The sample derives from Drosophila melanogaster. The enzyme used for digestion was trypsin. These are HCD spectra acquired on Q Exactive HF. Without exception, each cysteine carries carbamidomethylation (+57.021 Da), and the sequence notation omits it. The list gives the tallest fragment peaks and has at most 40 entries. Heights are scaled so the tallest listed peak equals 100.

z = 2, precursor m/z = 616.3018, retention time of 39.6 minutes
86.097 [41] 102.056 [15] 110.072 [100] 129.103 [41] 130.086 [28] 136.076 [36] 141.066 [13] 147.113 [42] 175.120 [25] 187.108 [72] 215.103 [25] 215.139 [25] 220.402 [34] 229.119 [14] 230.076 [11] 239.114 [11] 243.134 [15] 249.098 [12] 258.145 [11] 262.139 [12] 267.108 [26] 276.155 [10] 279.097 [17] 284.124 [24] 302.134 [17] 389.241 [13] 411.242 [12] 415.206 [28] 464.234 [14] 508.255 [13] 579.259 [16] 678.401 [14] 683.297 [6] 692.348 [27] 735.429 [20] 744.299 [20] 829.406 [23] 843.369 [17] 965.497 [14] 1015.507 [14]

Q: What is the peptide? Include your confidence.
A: HEAYDQVLEK
Posterior probability: 0.99

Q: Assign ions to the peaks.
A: 147.113 [y1], 276.155 [y2], 389.241 [y3], 965.497 [y8], 267.108 [b2], 744.299 [b6], 843.369 [b7], 129.103 [y1-H2O], 130.086 [y1-NH3], 258.145 [y2-H2O], 249.098 [b2-H2O], 239.114 [a2], 215.139 [int(LE-CO)], 243.134 [int(LE)], 279.097 [int(YD)], 86.097 [L/I immonium], 102.056 [E immonium], 110.072 [H immonium], 136.076 [Y immonium]

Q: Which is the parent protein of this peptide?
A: Muscle-specific protein 300 kDa (Msp300, M9MRD1), residues 3430 to 3439.